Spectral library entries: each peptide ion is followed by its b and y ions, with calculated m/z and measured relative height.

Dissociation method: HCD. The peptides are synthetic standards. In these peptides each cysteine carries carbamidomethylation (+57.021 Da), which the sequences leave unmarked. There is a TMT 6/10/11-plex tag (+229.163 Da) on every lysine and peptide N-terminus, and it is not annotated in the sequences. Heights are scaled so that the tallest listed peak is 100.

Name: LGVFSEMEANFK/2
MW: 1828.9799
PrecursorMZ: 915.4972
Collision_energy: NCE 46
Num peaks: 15
343.25 52 b1
376.28 41 y1
400.28 100 b2
499.34 47 b3
523.34 17 y2
637.39 8 y3
646.41 28 b4
708.42 7 y4
733.44 16 b5
837.47 4 y5
862.49 24 b6
968.51 2 y6
993.53 9 b7
1122.57 7 b8
1307.65 2 b10

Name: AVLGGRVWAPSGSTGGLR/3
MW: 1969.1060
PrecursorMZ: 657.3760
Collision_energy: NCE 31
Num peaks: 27
175.12 57 y1
301.21 23 b1
392.26 55 b6++
400.28 19 b2
402.25 3 y4
416.22 29 y9++
441.79 8 b7++
451.74 5 y10++
513.36 14 b3
534.83 18 b8++
570.35 35 b9++
590.33 8 y6
618.87 5 b10++
662.39 10 b11++
690.90 11 b12++
729.38 17 y15++
734.42 23 b13++
784.94 13 b14++
785.93 36 y16++
813.45 22 b15++
831.43 100 y9
835.46 39 y17++
841.96 72 b16++
898.50 50 b17++
902.47 28 y10
1088.55 22 y11
1187.62 30 y12

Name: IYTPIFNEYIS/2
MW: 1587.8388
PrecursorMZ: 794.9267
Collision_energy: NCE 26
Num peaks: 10
219.13 5 y2
343.25 2 b1
382.20 2 y3
506.32 3 b2
607.37 25 b3
817.50 100 b5
964.57 55 b6
1078.61 12 b7
1207.66 51 b8
1370.72 23 b9

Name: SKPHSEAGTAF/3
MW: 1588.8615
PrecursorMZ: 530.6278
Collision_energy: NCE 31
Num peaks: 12
166.09 71 y1
237.12 28 y2
337.73 5 b2++
386.26 3 b3++
454.79 41 b4++
498.31 17 b5++
562.83 52 b6++
598.35 41 b7++
626.86 100 b8++
674.46 9 b2
677.38 98 b9++
712.90 60 b10++

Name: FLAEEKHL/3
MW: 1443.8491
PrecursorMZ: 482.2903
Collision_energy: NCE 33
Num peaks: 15
269.16 20 y2
313.71 5 y3++
377.24 5 b1
378.23 5 y4++
442.76 1 y5++
478.27 2 y6++
490.32 9 b2
534.82 2 y7++
561.36 11 b3
588.86 100 b6++
626.42 4 y3
657.38 9 b7++
690.40 12 b4
755.46 1 y4
819.45 7 b5

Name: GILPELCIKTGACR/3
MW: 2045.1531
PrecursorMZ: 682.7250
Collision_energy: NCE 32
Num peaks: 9
175.12 50 y1
400.28 50 b2
513.36 100 b3
654.36 100 y9++
739.46 100 b5
741.96 50 b9++
767.41 100 y11++
823.95 50 y12++
936.53 50 b13++

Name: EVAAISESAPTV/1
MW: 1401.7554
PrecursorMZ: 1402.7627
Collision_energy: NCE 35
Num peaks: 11
219.13 2 y2
316.19 8 y3
359.21 43 b1
458.28 40 b2
529.32 68 b3
600.36 100 b4
713.44 38 b5
800.47 17 b6
929.51 15 b7
1016.55 15 b8
1087.58 2 b9

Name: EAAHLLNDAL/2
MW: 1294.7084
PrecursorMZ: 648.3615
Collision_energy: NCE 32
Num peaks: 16
132.10 1 y1
203.14 2 y2
318.17 1 y3
359.21 2 b1
376.22 62 b5++
430.25 4 b2
432.21 2 y4
432.76 23 b6++
489.78 23 b7++
501.29 22 b3
545.29 2 y5
547.30 100 b8++
582.81 33 b9++
638.35 42 b4
751.43 16 b5
864.51 7 b6

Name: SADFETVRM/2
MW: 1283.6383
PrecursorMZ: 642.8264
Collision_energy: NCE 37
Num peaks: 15
150.06 3 y1
306.16 6 y2
317.20 17 b1
405.23 5 y3
503.27 100 b3
506.28 25 y4
568.30 16 b8++
635.32 5 y5
650.33 39 b4
779.38 67 b5
782.39 67 y6
880.42 48 b6
897.41 8 y7
968.45 11 y8
979.49 14 b7